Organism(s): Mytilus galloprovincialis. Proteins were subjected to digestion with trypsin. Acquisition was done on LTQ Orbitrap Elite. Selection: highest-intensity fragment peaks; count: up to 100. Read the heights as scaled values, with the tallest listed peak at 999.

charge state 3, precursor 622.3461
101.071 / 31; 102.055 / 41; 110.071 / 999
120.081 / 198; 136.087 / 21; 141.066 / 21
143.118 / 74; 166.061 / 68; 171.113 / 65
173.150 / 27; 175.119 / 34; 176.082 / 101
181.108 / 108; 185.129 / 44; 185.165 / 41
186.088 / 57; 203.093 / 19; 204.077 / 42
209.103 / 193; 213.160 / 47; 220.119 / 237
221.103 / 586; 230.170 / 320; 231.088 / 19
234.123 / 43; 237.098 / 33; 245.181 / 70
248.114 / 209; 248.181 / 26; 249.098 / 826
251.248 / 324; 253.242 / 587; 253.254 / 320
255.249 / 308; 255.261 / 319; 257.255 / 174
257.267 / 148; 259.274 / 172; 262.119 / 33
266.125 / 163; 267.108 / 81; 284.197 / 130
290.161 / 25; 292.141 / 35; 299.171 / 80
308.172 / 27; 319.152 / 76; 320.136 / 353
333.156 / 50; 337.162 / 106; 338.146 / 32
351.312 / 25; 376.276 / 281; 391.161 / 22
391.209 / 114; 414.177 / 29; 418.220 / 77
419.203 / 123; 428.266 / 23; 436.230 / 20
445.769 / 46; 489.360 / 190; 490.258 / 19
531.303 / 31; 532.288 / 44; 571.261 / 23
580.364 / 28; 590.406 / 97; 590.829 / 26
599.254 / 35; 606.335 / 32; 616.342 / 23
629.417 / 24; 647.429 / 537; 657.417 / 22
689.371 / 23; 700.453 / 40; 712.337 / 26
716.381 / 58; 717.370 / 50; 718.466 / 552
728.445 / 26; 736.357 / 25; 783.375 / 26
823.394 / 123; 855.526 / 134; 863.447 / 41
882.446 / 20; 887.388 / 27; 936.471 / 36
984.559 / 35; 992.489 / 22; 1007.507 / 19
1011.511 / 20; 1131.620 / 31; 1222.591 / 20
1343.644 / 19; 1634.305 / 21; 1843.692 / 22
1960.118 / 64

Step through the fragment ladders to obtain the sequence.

Precursor: m/z 622.3461; charge: 3+; neutral mass: 1864.016 Da.

The y series goes from the C-terminus, and its starting value is water plus a proton (19.018):
y1 376.276: +357.258 = K(+229.16)
y2 489.360: +113.084 = L/I
y3 590.406: +101.046 = T
y4 647.429: +57.023 = G
y5 718.466: +71.037 = A
y6 855.526: +137.060 = H
y7 984.559: +129.033 = E
Mass difference, last y ion to MH+: 880.46 = a gap, not read here

The b series is read from the N-terminus and starts from a proton (1.007):
b2 266.125: +265.118 = a gap (could be H + Q, in either order)
b3 337.162: +71.037 = A
b4 436.230: +99.068 = V

Between the cleavages of b 436.230 and y 984.559, by the precursor mass: 445.24 = a gap, not read here

What the steps support is (265.118 Da)AV(445.24 Da)EHAGTLK(tmt); they leave the rest open. Read L as L or I.

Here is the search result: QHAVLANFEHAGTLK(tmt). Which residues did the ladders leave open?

265.118: QH, 265.117 by calculation
445.24: LANF, 445.233 by calculation
Peptide mass: 1864.016 Da (calculated).

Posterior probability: 99%
Ion assignments: 101.071 [a1]; 102.055 [imm(E)]; 110.071 [imm(H)]; 120.081 [imm(F)]; 143.118 [AV-28 internal]; 171.113 [AV internal]; 181.108 [HA-28 internal]; 185.129 [LA internal]; 185.165 [VL-28 internal]; 186.088 [AN internal]; 209.103 [HA internal]; 213.160 [VL internal]; 230.170 [whole tag]; 234.123 [NF-28 internal]; 245.181 [y2^2]; 248.114 [b2-18]; 249.098 [b2-17]; 262.119 [NF internal]; 266.125 [b2]; 267.108 [EH internal]; 284.197 [AVL internal]; 299.171 [LAN internal]; 308.172 [HAV internal]; 319.152 [b3-18]; 320.136 [b3-17]; 333.156 [ANF internal]; 337.162 [b3]; 338.146 [EHA internal]; 376.276 [y1]; 391.161 [NFE internal]; 414.177 [FEH internal]; 418.220 [b4-18]; 419.203 [b4-17]; 428.266 [y6^2]; 436.230 [b4]; 489.360 [y2]; 531.303 [b5-18]; 532.288 [b5-17]; 590.406 [y3]; 616.342 [p-18^3]; 629.417 [y4-18]; 647.429 [y4]; 700.453 [y5-18]; 716.381 [b7-18]; 717.370 [b7-17]; 718.466 [y5]; 855.526 [y6]; 863.447 [b8-18]; 984.559 [y7]; 992.489 [b9-18]